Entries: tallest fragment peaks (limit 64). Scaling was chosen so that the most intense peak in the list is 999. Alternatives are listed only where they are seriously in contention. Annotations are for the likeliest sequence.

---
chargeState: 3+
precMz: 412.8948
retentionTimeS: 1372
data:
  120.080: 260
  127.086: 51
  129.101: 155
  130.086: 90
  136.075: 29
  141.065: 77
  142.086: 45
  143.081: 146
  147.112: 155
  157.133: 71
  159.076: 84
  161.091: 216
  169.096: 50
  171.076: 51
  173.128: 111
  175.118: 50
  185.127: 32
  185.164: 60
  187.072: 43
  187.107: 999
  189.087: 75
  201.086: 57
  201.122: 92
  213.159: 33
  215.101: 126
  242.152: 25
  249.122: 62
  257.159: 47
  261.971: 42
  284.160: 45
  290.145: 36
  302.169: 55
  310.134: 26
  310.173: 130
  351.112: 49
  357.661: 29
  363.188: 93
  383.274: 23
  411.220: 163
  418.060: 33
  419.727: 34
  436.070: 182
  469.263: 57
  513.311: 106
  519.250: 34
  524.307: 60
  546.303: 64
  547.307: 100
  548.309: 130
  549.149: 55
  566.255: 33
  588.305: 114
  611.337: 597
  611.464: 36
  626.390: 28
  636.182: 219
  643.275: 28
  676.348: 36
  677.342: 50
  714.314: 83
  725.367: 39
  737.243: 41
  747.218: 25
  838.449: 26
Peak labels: 159.076 (a2); 175.118 (y1); 187.072 (b2); 363.188 (y6++); 411.220 (y7-NH3++); 419.727 (y7++); 469.263 (y8++); 588.305 (y5); 725.367 (y6); 838.449 (y7)
Assignment: GEIVLHGVEQR [very likely]
Theoretical neutral mass: 1235.6622 Da
Precursor mass error: +0.3 ppm
Matched intensity: 11%
Backbone bonds with an ion: 6 of 10
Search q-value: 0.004
Protein: Kinesin-like protein klp-12 (klp-12, G5EGS3)
Residues: 176-186
Order not fixed by the main ion series: G1-E2, G7-Q10

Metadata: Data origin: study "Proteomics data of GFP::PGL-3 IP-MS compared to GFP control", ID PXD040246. The sample derives from Caenorhabditis elegans. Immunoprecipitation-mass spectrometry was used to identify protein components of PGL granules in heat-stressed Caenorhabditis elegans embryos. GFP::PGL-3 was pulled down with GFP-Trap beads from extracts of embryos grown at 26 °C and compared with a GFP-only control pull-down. Sample conditions: material: embryos; treatment: heat stress (26 °C); extract: GFP-Trap immunoprecipitation. Proteins were subjected to digestion with trypsin. Spectra were acquired by HCD fragmentation; the instrument was Orbitrap Exploris 480.